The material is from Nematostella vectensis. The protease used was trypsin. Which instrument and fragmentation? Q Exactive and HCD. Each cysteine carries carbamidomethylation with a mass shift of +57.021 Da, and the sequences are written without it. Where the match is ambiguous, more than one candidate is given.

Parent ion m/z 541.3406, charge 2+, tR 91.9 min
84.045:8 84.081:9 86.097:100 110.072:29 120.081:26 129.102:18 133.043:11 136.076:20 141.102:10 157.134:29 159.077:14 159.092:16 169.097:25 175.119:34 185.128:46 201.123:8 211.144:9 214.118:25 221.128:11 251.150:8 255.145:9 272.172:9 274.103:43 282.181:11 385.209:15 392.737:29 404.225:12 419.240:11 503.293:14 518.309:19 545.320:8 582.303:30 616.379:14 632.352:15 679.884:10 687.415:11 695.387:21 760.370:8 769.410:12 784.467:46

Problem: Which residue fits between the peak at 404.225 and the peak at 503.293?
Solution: The spacing of 99.068 matches valine (V), whose residue mass is 99.068.

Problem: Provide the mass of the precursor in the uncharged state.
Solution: Multiplying (m/z − 1.00728) by 2 gives a neutral mass of 1080.667 Da.

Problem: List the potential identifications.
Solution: ALLPALVASAR - near certain, 99%

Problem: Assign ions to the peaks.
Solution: 175.119 [y1] | 404.225 [y4] | 503.293 [y5] | 616.379 [y6] | 687.415 [y7] | 784.467 [y8] | 392.737 [y8^2] | 185.128 [b2] | 157.134 [a2] | 141.102 [int. PA-28] | 159.077 [int. AS] | 169.097 [int. PA] | 211.144 [int. LP] | 282.181 [int. LPA] | 86.097 [imm(L/I)]

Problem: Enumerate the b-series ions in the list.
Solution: b2.

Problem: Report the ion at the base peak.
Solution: You are looking at imm(L/I) at m/z 86.097, which corresponds to the immonium ion of leucine or isoleucine.